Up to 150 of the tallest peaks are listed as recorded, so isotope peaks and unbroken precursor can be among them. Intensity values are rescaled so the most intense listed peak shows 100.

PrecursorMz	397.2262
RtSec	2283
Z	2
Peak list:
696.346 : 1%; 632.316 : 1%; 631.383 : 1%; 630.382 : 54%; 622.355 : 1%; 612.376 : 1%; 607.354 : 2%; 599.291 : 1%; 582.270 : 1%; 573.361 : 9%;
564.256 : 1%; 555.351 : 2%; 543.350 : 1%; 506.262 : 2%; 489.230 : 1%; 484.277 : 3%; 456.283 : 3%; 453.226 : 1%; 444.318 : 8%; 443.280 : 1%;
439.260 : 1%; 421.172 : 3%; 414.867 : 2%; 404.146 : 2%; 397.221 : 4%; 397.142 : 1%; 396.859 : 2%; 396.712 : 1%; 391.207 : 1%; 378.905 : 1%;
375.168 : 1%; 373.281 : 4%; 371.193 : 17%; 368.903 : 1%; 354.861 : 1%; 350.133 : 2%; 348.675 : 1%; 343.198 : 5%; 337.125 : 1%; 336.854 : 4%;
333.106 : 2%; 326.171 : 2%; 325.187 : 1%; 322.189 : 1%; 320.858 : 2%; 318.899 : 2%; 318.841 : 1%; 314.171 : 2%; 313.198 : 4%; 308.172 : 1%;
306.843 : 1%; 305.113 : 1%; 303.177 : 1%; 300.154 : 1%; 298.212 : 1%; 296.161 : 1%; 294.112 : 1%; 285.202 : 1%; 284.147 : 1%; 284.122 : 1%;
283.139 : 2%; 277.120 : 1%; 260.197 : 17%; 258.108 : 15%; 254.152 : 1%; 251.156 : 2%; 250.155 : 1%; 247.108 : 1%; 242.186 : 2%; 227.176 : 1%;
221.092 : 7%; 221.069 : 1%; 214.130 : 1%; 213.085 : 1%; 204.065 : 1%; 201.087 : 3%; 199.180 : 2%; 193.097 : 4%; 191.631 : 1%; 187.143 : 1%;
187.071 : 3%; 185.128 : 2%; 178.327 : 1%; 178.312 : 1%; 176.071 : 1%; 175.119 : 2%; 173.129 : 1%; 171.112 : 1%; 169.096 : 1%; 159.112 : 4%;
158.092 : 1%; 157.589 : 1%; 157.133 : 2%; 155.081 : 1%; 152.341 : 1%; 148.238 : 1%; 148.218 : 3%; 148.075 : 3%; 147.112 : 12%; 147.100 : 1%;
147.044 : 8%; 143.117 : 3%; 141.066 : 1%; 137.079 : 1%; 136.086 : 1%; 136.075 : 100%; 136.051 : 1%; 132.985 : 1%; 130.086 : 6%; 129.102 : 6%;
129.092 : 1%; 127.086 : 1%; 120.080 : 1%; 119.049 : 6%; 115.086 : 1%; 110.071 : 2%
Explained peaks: 129.102 = y1-H2O; 130.086 = y1-NH3; 136.075 = imm(Y); 137.079 = imm(Y) M+1; 147.112 = y1; 157.133 = internal-AI-CO; 185.128 = internal-AI; 187.071 = internal-GE; 193.097 = a2; 199.180 = internal-II-CO; 201.087 = internal-EA; 221.092 = b2; 227.176 = internal-II; 242.186 = y2-H2O; 258.108 = internal-GEA; 260.197 = y2; 296.161 = internal-EAI-H2O; 298.212 = internal-AII; 314.171 = internal-EAI; 350.133 = b3; 371.193 = internal-GEAI; 373.281 = y3; 421.172 = b4; 444.318 = y4; 555.351 = y5-H2O; 573.361 = y5; 612.376 = y6-H2O; 630.382 = y6; 631.383 = y6 M+1
Candidate sequences:
* YGEAIIK: 99%
Modified residues: none
Monoisotopic mass: 792.4382 Da
Cleavage: one end was not made by the enzyme

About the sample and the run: The study's record names Yarrowia lipolytica and Rhodotorula toruloides. Sample details: strain: IFO0880; material: cells; method: label-free data-dependent acquisition, Orbitrap Fusion Lumos. The sample was digested using trypsin. Dissociation method: HCD.